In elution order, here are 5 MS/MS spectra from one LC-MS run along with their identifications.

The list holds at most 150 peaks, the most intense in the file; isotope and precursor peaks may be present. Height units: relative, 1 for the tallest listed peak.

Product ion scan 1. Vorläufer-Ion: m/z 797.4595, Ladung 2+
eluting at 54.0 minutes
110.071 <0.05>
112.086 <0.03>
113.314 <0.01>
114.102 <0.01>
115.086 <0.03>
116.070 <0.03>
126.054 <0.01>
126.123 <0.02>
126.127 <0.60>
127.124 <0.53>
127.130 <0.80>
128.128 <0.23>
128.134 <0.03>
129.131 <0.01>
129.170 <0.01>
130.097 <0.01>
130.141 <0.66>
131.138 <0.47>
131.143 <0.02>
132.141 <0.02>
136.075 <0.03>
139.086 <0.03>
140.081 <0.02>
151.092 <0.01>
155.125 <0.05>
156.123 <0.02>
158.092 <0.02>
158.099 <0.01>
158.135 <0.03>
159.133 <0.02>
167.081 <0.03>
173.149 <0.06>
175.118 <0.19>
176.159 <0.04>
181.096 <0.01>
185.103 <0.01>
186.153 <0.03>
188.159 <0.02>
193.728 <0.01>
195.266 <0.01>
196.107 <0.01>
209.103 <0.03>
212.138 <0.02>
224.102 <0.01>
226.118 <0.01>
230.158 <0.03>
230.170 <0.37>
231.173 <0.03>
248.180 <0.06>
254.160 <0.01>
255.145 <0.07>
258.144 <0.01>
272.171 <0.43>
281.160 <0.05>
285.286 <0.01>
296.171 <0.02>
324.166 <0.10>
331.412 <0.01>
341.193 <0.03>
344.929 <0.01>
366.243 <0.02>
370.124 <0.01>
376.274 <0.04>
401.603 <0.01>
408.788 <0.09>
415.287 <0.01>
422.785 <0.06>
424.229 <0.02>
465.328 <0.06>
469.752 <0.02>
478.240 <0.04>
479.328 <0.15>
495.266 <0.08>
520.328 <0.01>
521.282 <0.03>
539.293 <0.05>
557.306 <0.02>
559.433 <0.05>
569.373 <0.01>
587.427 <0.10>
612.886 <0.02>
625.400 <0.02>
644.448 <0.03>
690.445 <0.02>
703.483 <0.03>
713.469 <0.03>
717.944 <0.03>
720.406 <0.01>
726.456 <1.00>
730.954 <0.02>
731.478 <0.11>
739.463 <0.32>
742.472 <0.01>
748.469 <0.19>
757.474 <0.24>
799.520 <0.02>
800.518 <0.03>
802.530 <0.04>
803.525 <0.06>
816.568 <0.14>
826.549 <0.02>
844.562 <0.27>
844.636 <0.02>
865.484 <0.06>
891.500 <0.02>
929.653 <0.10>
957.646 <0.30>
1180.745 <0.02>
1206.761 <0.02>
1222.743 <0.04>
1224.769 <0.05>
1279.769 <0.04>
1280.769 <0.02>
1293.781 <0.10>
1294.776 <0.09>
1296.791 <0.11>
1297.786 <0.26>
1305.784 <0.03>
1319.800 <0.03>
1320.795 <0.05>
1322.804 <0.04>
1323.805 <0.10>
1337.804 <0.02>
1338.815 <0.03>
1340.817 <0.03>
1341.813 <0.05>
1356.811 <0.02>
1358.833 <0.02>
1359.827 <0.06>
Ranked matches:
#1 [TMT6plex]-K[TMT6plex]GSLLPTS[Phospho]PR: 95%
Assignments: 127.13 -> reporter; 130.14 -> reporter; 126.13 -> reporter; 127.12 -> reporter; 131.14 -> reporter; 272.17 -> y2; 230.17 -> cleaved tag; 957.65 -> b5; 844.56 -> b4; 128.13 -> reporter; 748.47 -> p-H3PO4++; 175.12 -> y1; 479.33 -> b5++; 816.57 -> a4; 731.48 -> b3; 929.65 -> a5; 587.43 -> b1; 255.15 -> y2-NH3; 539.29 -> y5-H3PO4; 1224.77 -> b8-H3PO4; 559.43 -> a1; 713.47 -> b3-H2O; 644.45 -> b2; 341.19 -> y3-H3PO4; 112.09 -> imm. R-NH3; 128.13 -> reporter; 231.17 -> cleaved tag M+1; 703.48 -> a3; 132.14 -> reporter M+1; 126.12 -> reporter; 158.09 -> y1-NH3; 612.89 -> b8-H3PO4++; 131.14 -> reporter; 826.55 -> b4-H2O; 569.37 -> b7-H2O++; 254.16 -> y2-H2O; 129.13 -> reporter; 258.14 -> int(GSL)

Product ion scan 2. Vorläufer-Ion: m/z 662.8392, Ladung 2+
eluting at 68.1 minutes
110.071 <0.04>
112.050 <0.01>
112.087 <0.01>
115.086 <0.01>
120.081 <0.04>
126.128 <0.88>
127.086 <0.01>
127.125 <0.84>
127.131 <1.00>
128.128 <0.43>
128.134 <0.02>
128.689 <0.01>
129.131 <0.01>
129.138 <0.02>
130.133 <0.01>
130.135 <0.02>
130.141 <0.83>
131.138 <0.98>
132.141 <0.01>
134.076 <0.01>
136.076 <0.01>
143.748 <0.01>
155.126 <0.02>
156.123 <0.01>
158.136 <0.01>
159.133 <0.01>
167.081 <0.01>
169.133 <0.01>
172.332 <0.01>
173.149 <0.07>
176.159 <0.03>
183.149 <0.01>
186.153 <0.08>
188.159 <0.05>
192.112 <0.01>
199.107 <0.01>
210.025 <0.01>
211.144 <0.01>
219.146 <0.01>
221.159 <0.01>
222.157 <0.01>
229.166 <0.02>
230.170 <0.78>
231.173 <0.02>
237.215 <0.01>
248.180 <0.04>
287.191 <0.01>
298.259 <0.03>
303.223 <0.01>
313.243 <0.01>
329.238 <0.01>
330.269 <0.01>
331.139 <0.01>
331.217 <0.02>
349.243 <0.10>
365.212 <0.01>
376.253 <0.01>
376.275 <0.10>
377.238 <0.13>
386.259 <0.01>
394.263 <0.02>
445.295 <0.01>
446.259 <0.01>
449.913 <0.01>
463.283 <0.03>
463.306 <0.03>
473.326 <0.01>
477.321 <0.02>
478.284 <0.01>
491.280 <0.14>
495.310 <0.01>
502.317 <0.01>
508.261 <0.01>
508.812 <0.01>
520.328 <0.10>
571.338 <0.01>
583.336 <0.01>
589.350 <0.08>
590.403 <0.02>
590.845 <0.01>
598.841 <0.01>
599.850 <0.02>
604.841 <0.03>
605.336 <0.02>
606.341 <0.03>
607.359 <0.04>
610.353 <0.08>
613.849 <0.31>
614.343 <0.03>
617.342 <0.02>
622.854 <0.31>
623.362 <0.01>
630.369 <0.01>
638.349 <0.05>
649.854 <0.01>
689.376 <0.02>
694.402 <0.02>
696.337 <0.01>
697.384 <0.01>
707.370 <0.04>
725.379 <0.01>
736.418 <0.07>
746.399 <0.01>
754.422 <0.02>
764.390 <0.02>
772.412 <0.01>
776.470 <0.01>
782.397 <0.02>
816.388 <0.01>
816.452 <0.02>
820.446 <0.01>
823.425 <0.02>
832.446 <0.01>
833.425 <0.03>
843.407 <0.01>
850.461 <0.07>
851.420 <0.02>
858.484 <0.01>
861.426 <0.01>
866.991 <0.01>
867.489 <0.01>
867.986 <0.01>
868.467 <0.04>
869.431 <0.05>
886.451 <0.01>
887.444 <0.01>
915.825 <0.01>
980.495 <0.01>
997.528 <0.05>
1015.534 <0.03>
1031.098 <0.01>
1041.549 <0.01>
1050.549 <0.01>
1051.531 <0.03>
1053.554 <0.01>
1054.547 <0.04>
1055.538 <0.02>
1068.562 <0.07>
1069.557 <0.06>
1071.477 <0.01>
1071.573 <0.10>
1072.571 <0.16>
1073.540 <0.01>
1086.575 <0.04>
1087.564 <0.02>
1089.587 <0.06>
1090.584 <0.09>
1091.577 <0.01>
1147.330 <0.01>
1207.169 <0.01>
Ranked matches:
#1 [TMT6plex]-FNFS[Phospho]GSK[TMT6plex]: 98%
Assignments: 127.13 -> reporter; 131.14 -> reporter; 126.13 -> reporter; 127.13 -> reporter; 130.14 -> reporter; 230.17 -> cleaved tag; 128.13 -> reporter; 613.85 -> p-H3PO4++; 491.28 -> b2; 377.24 -> b1; 520.33 -> y3; 349.24 -> a1; 376.28 -> y1; 610.35 -> a3; 589.35 -> y4-H3PO4; 736.42 -> y5-H3PO4; 850.46 -> y6-H3PO4; 638.35 -> b3; 120.08 -> imm. F; 707.37 -> b4-H3PO4; 463.31 -> y2; 463.28 -> a2; 129.14 -> reporter; 851.42 -> b6-H3PO4; 130.14 -> reporter; 128.13 -> reporter; 764.39 -> b5-H3PO4; 231.17 -> cleaved tag M+1; 130.13 -> reporter; 445.30 -> y2-H2O; 816.39 -> y5-H2O; 132.14 -> reporter M+1; 129.13 -> reporter; 502.32 -> y3-H2O

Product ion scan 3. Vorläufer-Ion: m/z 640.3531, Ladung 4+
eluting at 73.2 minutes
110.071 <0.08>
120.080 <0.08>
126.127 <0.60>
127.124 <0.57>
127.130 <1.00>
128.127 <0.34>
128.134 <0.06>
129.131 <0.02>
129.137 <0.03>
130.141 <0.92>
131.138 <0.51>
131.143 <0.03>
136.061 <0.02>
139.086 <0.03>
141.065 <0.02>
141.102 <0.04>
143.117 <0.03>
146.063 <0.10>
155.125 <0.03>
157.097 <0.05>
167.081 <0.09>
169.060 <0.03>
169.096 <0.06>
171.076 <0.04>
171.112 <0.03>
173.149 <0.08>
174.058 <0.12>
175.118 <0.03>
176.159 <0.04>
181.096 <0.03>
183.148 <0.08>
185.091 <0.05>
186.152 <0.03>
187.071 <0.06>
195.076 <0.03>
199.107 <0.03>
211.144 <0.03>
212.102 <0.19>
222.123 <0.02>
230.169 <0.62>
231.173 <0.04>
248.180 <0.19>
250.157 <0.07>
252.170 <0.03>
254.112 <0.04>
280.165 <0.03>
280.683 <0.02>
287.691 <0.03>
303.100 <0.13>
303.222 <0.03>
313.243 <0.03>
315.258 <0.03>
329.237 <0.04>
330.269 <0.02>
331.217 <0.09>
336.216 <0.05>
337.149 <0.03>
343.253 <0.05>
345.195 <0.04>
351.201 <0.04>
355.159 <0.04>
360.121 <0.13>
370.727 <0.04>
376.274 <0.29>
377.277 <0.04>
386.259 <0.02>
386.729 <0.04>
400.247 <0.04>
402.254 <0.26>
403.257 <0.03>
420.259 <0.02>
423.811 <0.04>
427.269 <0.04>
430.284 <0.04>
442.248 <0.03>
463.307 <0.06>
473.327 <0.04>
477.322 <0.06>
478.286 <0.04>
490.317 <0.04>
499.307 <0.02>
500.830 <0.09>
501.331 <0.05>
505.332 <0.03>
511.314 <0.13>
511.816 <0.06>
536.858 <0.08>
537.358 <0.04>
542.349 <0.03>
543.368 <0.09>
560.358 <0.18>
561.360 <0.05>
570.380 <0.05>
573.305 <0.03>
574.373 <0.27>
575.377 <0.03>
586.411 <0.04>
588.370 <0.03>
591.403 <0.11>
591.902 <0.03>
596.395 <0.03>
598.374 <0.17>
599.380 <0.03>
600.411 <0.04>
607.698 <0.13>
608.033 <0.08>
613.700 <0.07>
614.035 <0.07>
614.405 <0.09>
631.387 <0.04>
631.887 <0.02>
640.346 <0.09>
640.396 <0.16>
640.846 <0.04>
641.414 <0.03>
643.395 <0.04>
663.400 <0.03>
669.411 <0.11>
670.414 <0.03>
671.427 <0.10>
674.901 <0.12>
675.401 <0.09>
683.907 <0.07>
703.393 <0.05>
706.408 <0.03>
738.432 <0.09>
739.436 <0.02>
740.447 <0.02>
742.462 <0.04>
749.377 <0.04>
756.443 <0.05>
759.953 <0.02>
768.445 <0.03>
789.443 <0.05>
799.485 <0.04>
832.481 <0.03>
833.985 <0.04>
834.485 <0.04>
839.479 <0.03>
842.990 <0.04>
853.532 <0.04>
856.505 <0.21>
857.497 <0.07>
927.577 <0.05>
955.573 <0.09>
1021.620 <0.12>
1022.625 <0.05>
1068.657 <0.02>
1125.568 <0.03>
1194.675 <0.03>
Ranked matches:
#1 [TMT6plex]-TAPVASTPSSTPIPALS[Phospho]PPTK[TMT6plex]: 99%
Assignments: 127.13 -> reporter; 130.14 -> reporter; 230.17 -> cleaved tag; 126.13 -> reporter; 127.12 -> reporter; 131.14 -> reporter; 128.13 -> reporter; 376.27 -> y1; 574.37 -> y3; 402.25 -> b2; 598.37 -> b4; 511.31 -> y8-H3PO4++; 1021.62 -> y8-H3PO4; 669.41 -> b5; 671.43 -> y4; 331.22 -> b1; 640.35 -> p++++; 738.43 -> b6-H2O; 857.50 -> b7; 128.13 -> reporter; 477.32 -> y2; 511.82 -> y8-H3PO4++ M+1; 336.22 -> y4++; 570.38 -> a4; 756.44 -> b6; 1022.63 -> y8-H3PO4 M+1; 427.27 -> y6-H3PO4++; 853.53 -> y6-H3PO4; 377.28 -> y1 M+1; 370.73 -> y5-H3PO4++; 231.17 -> cleaved tag M+1; 599.38 -> b4 M+1; 575.38 -> y3 M+1; 641.41 -> a5; 839.48 -> b7-H2O; 129.14 -> reporter; 287.69 -> y3++; 131.14 -> reporter; 670.41 -> b5 M+1; 403.26 -> b2 M+1; 303.22 -> a1; 739.44 -> b6-H2O M+1; 499.31 -> b3; 129.13 -> reporter

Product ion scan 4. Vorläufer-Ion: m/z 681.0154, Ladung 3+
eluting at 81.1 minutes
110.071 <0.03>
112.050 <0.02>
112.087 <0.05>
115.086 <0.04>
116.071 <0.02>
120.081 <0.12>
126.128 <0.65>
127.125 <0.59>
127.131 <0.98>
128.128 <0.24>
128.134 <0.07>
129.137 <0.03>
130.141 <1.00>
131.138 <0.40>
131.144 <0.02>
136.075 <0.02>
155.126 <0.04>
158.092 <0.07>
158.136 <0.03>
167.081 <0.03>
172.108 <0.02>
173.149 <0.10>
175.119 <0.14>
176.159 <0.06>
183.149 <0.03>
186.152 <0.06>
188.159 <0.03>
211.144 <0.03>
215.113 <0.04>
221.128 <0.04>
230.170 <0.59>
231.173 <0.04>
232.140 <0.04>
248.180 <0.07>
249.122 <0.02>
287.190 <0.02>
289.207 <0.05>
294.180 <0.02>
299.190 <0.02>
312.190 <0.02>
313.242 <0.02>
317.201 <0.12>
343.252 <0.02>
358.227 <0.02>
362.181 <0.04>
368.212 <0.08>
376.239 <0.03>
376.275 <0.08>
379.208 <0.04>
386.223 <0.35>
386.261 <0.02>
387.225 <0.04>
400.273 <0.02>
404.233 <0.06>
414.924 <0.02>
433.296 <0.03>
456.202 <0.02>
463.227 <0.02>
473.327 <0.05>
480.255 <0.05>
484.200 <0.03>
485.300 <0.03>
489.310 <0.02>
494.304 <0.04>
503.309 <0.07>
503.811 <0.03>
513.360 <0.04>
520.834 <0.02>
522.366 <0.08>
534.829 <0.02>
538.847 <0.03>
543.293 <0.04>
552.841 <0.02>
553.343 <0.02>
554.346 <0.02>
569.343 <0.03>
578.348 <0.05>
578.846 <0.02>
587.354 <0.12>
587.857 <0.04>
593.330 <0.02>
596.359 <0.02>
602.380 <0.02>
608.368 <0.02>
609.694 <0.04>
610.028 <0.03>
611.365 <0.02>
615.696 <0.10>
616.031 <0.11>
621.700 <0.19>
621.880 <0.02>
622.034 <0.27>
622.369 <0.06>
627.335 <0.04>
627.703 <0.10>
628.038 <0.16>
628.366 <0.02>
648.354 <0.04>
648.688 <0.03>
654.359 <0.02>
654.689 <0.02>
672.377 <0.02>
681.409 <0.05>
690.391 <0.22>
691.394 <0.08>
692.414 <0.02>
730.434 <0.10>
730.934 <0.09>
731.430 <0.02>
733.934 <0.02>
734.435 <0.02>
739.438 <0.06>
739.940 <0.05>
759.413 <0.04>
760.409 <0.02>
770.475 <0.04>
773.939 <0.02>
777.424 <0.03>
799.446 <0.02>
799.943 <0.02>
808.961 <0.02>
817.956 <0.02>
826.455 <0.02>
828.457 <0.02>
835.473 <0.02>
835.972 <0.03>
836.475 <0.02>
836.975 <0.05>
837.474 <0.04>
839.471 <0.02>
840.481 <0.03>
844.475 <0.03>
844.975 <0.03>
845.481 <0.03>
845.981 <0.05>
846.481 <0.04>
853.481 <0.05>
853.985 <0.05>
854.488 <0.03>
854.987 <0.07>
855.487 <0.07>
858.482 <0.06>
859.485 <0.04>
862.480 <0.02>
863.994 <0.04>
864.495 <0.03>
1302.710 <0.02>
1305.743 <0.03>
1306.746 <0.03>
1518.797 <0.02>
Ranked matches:
#1 [TMT6plex]-SS[Phospho]PFK[TMT6plex]VS[Phospho]PLTFGR: 98%
Assignments: 130.14 -> reporter; 127.13 -> reporter; 126.13 -> reporter; 127.13 -> reporter; 230.17 -> cleaved tag; 131.14 -> reporter; 386.22 -> b2-H3PO4; 128.13 -> reporter; 690.39 -> y6; 175.12 -> y1; 317.20 -> b1; 120.08 -> imm. F; 730.43 -> y11-H3PO4++; 730.93 -> y11-H3PO4++ M+1; 691.39 -> y6 M+1; 158.09 -> y1-NH3; 128.13 -> reporter; 858.48 -> y8-H3PO4; 289.21 -> a1; 112.09 -> imm. R-NH3; 480.26 -> y4; 759.41 -> y7-H3PO4; 387.23 -> b2-H3PO4 M+1; 362.18 -> y3-NH3; 231.17 -> cleaved tag M+1; 379.21 -> y3; 215.11 -> y2-NH3; 627.34 -> b7-H3PO4++; 648.35 -> p-H3PO4+++; 543.29 -> b5++; 859.49 -> y8-H3PO4 M+1; 494.30 -> b5-H3PO4++; 232.14 -> y2; 484.20 -> b2; 648.69 -> p-H3PO4+++ M+1; 129.14 -> reporter; 672.38 -> y6-H2O; 312.19 -> int(PLT); 608.37 -> y9-H3PO4++; 463.23 -> y4-NH3; 131.14 -> reporter; 294.18 -> int(PLT-H2O); 731.43 -> y11-H3PO4++ M+2; 456.20 -> a2

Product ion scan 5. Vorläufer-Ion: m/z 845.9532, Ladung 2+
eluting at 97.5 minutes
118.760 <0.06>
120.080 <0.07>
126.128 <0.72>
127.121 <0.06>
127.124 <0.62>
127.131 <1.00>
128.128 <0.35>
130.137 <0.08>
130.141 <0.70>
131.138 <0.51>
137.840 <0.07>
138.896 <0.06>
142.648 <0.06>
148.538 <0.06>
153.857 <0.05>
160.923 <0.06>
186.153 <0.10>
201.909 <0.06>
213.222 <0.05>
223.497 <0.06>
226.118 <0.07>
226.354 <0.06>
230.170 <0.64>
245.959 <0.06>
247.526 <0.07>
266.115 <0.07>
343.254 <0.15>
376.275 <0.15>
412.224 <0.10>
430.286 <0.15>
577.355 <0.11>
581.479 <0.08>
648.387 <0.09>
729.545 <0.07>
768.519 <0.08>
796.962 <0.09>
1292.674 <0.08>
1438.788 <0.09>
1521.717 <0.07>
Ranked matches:
#1 [TMT6plex]-LSFLS[Phospho]WGTNK[TMT6plex]: 98%
Assignments: 127.13 -> reporter; 126.13 -> reporter; 130.14 -> reporter; 230.17 -> cleaved tag; 127.12 -> reporter; 131.14 -> reporter; 128.13 -> reporter; 430.29 -> b2; 376.28 -> y1; 343.25 -> b1; 577.36 -> b3; 648.39 -> y4; 796.96 -> p-H3PO4++; 130.14 -> reporter; 120.08 -> imm. F; 127.12 -> reporter

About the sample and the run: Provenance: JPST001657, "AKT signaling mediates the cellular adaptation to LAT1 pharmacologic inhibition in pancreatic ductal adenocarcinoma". Organism of origin: Homo sapiens. Proteins were subjected to digestion with trypsin. Analysis was carried out on Q Exactive.